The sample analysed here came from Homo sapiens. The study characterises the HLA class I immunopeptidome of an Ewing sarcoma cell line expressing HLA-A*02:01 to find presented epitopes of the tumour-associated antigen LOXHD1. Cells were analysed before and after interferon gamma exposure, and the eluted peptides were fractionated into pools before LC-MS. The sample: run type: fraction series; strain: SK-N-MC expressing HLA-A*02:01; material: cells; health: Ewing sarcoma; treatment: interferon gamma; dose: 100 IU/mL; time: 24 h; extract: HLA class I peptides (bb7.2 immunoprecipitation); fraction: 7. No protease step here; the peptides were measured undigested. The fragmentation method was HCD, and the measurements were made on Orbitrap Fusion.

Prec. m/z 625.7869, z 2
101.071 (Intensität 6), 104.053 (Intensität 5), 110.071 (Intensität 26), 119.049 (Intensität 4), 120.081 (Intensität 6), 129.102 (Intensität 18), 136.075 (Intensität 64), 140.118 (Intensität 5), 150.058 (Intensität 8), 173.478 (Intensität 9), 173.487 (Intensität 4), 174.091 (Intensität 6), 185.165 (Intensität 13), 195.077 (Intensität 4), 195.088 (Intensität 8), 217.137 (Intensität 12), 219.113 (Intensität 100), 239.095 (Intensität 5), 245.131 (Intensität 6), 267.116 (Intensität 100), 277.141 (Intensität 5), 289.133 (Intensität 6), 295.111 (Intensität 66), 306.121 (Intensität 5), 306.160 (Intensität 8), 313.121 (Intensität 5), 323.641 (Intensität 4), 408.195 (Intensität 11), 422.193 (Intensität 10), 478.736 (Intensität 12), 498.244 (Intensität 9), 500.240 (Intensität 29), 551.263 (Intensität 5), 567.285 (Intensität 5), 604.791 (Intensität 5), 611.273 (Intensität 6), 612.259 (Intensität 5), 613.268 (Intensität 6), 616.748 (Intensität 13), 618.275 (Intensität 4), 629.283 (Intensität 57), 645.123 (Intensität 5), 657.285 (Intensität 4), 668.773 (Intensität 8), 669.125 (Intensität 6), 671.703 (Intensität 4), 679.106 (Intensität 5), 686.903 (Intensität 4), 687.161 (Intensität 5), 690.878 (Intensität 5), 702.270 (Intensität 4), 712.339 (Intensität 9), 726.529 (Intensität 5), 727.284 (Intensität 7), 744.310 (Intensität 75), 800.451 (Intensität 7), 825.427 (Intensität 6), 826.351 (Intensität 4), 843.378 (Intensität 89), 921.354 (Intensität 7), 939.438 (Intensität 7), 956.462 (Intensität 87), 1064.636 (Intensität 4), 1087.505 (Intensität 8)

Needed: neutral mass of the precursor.
Neutral mass = 2 × (m/z − 1.00728) = 1249.559 Da.

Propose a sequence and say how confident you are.
YMIVDEGHRM
Confidence: high
Other contenders: none

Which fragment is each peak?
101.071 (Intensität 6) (?), 104.053 (Intensität 5) (imm M), 110.071 (Intensität 26) (imm H), 119.049 (Intensität 4) (?), 120.081 (Intensität 6) (?), 129.102 (Intensität 18) (?), 136.075 (Intensität 64) (imm Y), 140.118 (Intensität 5) (?), 150.058 (Intensität 8) (y1), 173.478 (Intensität 9) (?), 173.487 (Intensität 4) (?), 174.091 (Intensität 6) (?), 185.165 (Intensität 13) (?), 195.077 (Intensität 4) (?), 195.088 (Intensität 8) (int GH), 217.137 (Intensität 12) (int MI-CO), 219.113 (Intensität 100) (?), 239.095 (Intensität 5) (?), 245.131 (Intensität 6) (int MI), 267.116 (Intensität 100) (a2), 277.141 (Intensität 5) (?), 289.133 (Intensität 6) (y2-NH3), 295.111 (Intensität 66) (b2), 306.121 (Intensität 5) (?), 306.160 (Intensität 8) (y2), 313.121 (Intensität 5) (?), 323.641 (Intensität 4) (?), 408.195 (Intensität 11) (b3), 422.193 (Intensität 10) (y7²⁺), 478.736 (Intensität 12) (y8²⁺), 498.244 (Intensität 9) (?), 500.240 (Intensität 29) (y4), 551.263 (Intensität 5) (b9²⁺), 567.285 (Intensität 5) (?), 604.791 (Intensität 5) (?), 611.273 (Intensität 6) (y5-H2O), 612.259 (Intensität 5) (y5-NH3), 613.268 (Intensität 6) (?), 616.748 (Intensität 13) (?), 618.275 (Intensität 4) (?), 629.283 (Intensität 57) (y5), 645.123 (Intensität 5) (?), 657.285 (Intensität 4) (?), 668.773 (Intensität 8) (?), 669.125 (Intensität 6) (?), 671.703 (Intensität 4) (?), 679.106 (Intensität 5) (?), 686.903 (Intensität 4) (?), 687.161 (Intensität 5) (?), 690.878 (Intensität 5) (?), 702.270 (Intensität 4) (?), 712.339 (Intensität 9) (?), 726.529 (Intensität 5) (?), 727.284 (Intensität 7) (y6-NH3), 744.310 (Intensität 75) (y6), 800.451 (Intensität 7) (?), 825.427 (Intensität 6) (?), 826.351 (Intensität 4) (y7-NH3), 843.378 (Intensität 89) (y7), 921.354 (Intensität 7) (?), 939.438 (Intensität 7) (y8-NH3), 956.462 (Intensität 87) (y8), 1064.636 (Intensität 4) (?), 1087.505 (Intensität 8) (y9)